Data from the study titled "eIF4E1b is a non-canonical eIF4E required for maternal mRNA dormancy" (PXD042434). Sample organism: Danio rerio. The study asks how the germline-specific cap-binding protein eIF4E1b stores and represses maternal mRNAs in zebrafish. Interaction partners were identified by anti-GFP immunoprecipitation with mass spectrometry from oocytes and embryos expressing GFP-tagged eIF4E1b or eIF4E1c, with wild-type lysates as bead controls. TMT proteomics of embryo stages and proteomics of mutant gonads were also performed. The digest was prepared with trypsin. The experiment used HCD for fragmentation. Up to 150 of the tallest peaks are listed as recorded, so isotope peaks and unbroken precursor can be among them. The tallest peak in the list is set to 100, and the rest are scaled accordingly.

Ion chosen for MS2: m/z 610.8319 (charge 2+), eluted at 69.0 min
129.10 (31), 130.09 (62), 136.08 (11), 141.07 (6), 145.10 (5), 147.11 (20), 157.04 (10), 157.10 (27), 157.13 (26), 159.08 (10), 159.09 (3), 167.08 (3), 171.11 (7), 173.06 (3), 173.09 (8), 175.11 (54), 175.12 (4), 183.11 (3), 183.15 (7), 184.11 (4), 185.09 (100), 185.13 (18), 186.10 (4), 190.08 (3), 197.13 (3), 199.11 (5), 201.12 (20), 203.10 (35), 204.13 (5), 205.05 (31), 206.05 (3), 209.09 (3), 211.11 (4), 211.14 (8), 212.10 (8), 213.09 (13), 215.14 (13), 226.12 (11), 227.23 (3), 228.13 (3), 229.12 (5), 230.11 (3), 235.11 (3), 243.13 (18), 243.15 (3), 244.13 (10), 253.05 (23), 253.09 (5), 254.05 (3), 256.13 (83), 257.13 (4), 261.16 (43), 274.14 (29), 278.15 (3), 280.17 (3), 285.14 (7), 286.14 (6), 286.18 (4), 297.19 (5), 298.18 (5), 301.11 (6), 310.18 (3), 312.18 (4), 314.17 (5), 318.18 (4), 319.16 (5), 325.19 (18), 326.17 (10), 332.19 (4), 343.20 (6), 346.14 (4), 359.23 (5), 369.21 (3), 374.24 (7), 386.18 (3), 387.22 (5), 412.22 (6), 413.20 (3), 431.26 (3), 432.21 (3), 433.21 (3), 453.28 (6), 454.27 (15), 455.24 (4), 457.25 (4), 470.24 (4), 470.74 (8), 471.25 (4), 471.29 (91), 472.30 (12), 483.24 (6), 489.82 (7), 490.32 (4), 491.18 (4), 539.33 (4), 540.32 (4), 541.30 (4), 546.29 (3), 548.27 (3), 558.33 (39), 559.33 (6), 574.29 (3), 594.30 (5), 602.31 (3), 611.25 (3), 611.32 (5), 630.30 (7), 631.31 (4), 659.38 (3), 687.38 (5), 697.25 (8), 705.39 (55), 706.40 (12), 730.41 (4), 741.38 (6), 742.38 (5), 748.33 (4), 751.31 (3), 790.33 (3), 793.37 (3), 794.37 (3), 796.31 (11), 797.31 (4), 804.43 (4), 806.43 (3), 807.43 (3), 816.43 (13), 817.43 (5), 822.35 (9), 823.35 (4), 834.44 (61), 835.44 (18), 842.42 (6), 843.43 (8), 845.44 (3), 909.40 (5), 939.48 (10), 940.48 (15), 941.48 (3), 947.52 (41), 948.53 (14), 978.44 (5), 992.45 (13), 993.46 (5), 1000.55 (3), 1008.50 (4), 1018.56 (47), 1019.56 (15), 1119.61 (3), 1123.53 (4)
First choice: TTALEFSPLNK (99%)
Chemical formula: C55H89N13O18
Calculated mass: 1219.6449 Da
Matched intensity: 67%
Bond coverage: 10 of 10
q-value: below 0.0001
Source protein: Eukaryotic translation initiation factor 2A (eif2a, Q4QRJ7)
Organism: Danio rerio
Precursor neutral mass: 1219.649 Da
Order taken from the database: none
Identified fragments: y1 at 147.11; y2 at 261.16; y3 at 374.24; y4 at 471.29; y5 at 558.33; y6 at 705.39; y7 at 834.44; y8 at 947.52; y9 at 1018.56; y10 at 1119.61; b2 at 203.10; b3 at 274.14; b4 at 387.22; y1-H2O at 129.10; y1-NH3 at 130.09; y2-H2O at 243.15; y2-NH3 at 244.13; y4-H2O at 453.28; y4-NH3 at 454.27; y5-H2O at 540.32; y5-NH3 at 541.30; y6-H2O at 687.38; y7-H2O at 816.43; y9-H2O at 1000.55; b2-H2O at 185.09; b3-H2O at 256.13; b4-H2O at 369.21; a2 at 175.11; a4 at 359.23; prec-NH3(2+) at 602.31; internal TA-CO at 145.10; internal AL-CO at 157.13; internal TA at 173.09; internal PL-CO at 183.15; internal AL at 185.13; internal PL at 211.14; internal LE-CO at 215.14; internal LN at 228.13; internal FS at 235.11; internal LE at 243.13; internal SPL-H2O at 280.17; internal TAL at 286.18; internal SPL at 298.18; internal ALE at 314.17; internal PLN at 325.19; internal SPLN at 412.22; b2-H2O 13C at 186.10; b3-H2O 13C at 257.13; y4 13C at 472.30; y5 13C at 559.33; y6 13C at 706.40; y7-H2O 13C at 817.43; y7 13C at 835.44; y8 13C at 948.53; y9 13C at 1019.56